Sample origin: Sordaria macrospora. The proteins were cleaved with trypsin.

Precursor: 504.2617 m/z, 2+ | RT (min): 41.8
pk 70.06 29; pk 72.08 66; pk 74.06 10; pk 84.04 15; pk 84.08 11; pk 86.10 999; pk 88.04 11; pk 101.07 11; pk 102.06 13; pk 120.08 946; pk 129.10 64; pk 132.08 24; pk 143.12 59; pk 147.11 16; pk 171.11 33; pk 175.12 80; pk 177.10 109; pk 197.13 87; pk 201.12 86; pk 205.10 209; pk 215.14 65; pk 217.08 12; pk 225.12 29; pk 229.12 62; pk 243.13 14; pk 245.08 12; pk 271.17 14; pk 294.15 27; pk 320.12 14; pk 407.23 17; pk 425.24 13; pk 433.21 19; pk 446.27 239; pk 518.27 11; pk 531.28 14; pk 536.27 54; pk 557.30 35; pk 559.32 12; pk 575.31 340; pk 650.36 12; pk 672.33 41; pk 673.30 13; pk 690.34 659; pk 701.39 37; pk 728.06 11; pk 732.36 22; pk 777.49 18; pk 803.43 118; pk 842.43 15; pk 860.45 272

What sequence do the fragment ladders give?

The precursor, m/z 504.2617 with charge state 2+, has neutral mass 1006.509 Da.

y series, read from the C-terminus, beginning at water plus a proton (19.018):
y1 175.12: +156.10 = R
y? 446.27: +271.15 = a gap that this step does not resolve
y? 575.31: +129.04 = E
y? 690.34: +115.03 = D
y? 803.43: +113.09 = L/I
y? 860.45: +57.02 = G
Whole peptide (MH+) minus the last y ion: 147.07 = F

For the b series, read from the N-terminus and start from a proton (1.007):
b2 205.10: +204.09 = a gap, perhaps F + G
b4 433.21: +228.11 = a gap, perhaps D + L/I, or E + V, or M + P

Combined: FGLDE[gap 271.15]R. These steps give only the mass of each gap. Read L as L or I.

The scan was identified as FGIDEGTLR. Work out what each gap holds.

Gap 271.15 -> GTL (271.153)
Peptide mass: 1006.508 Da (calculated).

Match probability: 99%
Peak labels: 74.06 immonium T | 84.04 immonium E-18 | 86.10 immonium L/I | 88.04 immonium D | 102.06 immonium E | 120.08 immonium F | 143.12 int GI-28 | 171.11 int GI | 175.12 y1 | 177.10 a2 | 197.13 int TL-18 | 201.12 int ID-28 | 205.10 b2 | 215.14 int TL | 217.08 int DE-28 | 229.12 int ID | 245.08 int DE | 271.17 y2-17 | 433.21 b4 | 446.27 y4 | 557.30 y5-18 | 575.31 y5 | 672.33 y6-18 | 673.30 y6-17 | 690.34 y6 | 803.43 y7 | 842.43 y8-18 | 860.45 y8